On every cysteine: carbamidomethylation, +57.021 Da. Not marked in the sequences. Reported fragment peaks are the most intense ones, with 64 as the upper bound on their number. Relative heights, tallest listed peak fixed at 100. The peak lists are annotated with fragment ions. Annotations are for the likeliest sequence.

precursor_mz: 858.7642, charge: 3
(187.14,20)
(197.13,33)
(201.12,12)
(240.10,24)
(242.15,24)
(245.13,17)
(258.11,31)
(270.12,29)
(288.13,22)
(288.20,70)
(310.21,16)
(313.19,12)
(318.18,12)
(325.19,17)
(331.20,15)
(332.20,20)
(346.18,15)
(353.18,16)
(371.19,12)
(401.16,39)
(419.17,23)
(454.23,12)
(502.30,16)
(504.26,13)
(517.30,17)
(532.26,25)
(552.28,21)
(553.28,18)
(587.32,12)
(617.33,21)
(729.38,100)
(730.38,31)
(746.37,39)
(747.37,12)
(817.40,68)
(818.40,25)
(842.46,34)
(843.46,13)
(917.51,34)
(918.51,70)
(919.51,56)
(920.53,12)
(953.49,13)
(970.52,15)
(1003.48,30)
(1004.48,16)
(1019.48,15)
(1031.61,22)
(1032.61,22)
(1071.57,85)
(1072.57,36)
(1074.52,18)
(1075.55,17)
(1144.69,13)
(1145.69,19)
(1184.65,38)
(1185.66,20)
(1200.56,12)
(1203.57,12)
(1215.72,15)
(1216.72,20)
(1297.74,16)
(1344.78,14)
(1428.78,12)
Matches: not identified
Precursor neutral mass: 2573.271 Da

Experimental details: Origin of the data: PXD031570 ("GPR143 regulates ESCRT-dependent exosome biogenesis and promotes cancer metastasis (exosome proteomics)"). Sample species: Homo sapiens. Sample details: strain: MCF7; material: exosomes. Instrument | Q Exactive. Low-resolution MS/MS; allow 0.5 m/z on fragment masses.